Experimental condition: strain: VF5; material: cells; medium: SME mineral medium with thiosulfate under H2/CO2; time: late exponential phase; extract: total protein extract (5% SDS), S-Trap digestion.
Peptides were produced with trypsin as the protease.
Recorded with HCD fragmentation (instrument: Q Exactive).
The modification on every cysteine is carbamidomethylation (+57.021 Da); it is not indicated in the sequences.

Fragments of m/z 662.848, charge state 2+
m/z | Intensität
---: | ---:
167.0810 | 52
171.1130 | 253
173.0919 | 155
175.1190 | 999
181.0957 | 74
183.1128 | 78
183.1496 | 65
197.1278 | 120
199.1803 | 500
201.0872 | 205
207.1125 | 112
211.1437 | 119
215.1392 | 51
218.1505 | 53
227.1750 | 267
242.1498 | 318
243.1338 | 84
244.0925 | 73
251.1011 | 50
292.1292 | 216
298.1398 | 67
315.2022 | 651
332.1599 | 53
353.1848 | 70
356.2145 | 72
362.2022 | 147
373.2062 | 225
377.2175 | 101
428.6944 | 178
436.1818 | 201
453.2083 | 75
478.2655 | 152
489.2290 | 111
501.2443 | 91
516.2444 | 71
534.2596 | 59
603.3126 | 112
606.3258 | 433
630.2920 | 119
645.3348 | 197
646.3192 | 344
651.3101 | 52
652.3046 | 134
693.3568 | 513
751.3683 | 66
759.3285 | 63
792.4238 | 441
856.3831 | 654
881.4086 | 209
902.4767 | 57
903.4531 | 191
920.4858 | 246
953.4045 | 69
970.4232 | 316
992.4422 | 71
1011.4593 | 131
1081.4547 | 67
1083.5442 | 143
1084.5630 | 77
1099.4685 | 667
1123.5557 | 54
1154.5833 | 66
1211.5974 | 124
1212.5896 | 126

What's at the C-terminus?
Lysine, K.

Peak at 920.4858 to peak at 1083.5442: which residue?
The two peaks differ by 163.0584; this matches tyrosine (Y), residue mass 163.0633.

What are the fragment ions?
{"y3 +SQK": 362.2022, "y5 +PF": 606.3258, "y6 +S": 693.3568, "y7 +V": 792.4238, "y8 +Q": 920.4858, "y9 +Y": 1083.5442, "y10 +A": 1154.5833, "y11 +G": 1211.5974, "b2 +LG": 171.1130, "b3 +A": 242.1498, "y8-H2O": 902.4767, "y8-NH3": 903.4531, "b5-NH3": 516.2444, "internal GAY": 292.1292, "internal SPF": 332.1599}

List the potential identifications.
LGAYQVSPFSQK
Chance of being right: 99%